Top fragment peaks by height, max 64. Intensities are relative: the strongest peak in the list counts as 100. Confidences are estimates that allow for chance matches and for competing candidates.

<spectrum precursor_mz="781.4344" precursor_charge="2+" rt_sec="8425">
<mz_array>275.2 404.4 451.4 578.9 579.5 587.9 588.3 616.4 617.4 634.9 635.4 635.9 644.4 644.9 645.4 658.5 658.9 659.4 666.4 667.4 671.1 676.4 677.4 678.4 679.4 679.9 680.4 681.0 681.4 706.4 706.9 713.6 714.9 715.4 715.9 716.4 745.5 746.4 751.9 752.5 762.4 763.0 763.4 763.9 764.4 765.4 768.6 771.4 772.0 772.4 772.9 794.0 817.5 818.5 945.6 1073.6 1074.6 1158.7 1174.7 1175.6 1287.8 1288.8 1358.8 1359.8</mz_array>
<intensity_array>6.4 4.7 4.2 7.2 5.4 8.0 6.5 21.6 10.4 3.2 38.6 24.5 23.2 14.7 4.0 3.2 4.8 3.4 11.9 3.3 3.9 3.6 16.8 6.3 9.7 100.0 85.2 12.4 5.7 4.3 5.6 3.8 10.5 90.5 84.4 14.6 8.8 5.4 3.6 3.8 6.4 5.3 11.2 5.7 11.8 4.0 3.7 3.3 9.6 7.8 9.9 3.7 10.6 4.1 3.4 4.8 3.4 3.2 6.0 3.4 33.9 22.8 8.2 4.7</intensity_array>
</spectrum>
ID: (+304.21)-VNWIQQTIAAN
Match confidence: fairly high, 90%
Other candidates: none close
Mods: an iTRAQ 8-plex tag on the N-terminus | Molecular formula: C63[13C]7H112N19[15N]O20 | Theoretical neutral mass: 1560.8567 Da | Precursor mass error: -1.6 ppm | Intensity explained: 17% | Cleavages seen: 7 of 10 | Cleavage: one end was not made by the enzyme
Matched peaks: 275.2 (y3) | 404.4 (b1) | 617.4 (y6) | 676.4 (a3) | 745.5 (y7) | 746.4 (y7 iso1) | 817.5 (b4) | 818.5 (b4 iso1) | 945.6 (b5) | 1073.6 (b6) | 1074.6 (b6 iso1) | 1158.7 (y10) | 1174.7 (b7) | 1175.6 (b7 iso1) | 1287.8 (b8) | 1288.8 (b8 iso1) | 1358.8 (b9) | 1359.8 (b9 iso1)

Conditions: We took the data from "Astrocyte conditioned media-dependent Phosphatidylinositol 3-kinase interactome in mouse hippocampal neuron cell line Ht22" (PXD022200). The sample was taken from Mus musculus. Recorded for this sample: strain: Ht22; material: cells; extract: PI3K p85 immunoprecipitate; mixed channels: astrocyte conditioned media x3, cell-free media x3, blocking-peptide negative control. The protease used was trypsin. Fragmentation: CID; instrument: Orbitrap Fusion. The fragment scans are low resolution (about ±0.5 m/z).